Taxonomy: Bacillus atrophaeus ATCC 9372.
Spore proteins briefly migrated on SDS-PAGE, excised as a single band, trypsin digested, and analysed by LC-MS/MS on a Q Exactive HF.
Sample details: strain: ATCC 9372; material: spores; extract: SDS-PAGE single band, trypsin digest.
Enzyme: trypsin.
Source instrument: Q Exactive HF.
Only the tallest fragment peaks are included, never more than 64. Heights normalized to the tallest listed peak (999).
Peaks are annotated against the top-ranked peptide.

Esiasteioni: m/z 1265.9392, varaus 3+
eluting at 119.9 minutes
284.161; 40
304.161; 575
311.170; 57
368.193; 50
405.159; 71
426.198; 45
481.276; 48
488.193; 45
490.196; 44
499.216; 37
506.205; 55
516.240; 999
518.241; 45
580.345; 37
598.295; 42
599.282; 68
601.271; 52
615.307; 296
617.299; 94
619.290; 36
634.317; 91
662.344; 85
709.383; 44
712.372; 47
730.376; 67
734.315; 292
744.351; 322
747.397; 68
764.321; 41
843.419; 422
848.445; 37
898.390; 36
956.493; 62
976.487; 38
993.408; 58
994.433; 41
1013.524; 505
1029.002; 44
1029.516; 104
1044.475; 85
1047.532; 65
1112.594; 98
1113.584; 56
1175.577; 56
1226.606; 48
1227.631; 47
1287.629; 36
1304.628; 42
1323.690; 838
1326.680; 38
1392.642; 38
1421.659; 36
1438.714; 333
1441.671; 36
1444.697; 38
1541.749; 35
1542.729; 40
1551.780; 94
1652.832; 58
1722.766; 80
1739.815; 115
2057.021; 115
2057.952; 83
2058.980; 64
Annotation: 284.161 b3-18; 304.161 y2; 311.170 internal PNV; 368.193 internal PNVG; 405.159 internal PFC[Carbamidomethyl]; 426.198 internal DPNV; 481.276 internal PNVGI; 490.196 internal C[Carbamidomethyl]TID; 499.216 y4-17; 506.205 internal PFC[Carbamidomethyl]T; 516.240 y4; 580.345 internal PNVGIV; 615.307 y5; 617.299 b6-17; 619.290 internal PFC[Carbamidomethyl]TI; 634.317 b6; 662.344 y12^2; 730.376 b7-17; 734.315 internal PFC[Carbamidomethyl]TID; 744.351 y6; 747.397 b7; 843.419 y7; 848.445 b8; 956.493 y8; 1013.524 y9; 1029.002 y18^2; 1029.516 b10-18; 1047.532 b10; 1112.594 y10; 1287.629 b13-17; 1304.628 b13; 1323.690 y12; 1438.714 y13; 1444.697 b15-18; 1551.780 y14; 1652.832 y15; 1722.766 b17-17; 1739.815 b17; 2057.021 y18
Plausible peptides:
#1 STLFNAITQAGAESANYPFC[Carbamidomethyl]TIDPNVGIVEVPDER: 99%
Molecular formula: C166H255N43O57S
Monoisotopic mass: 3794.8098 Da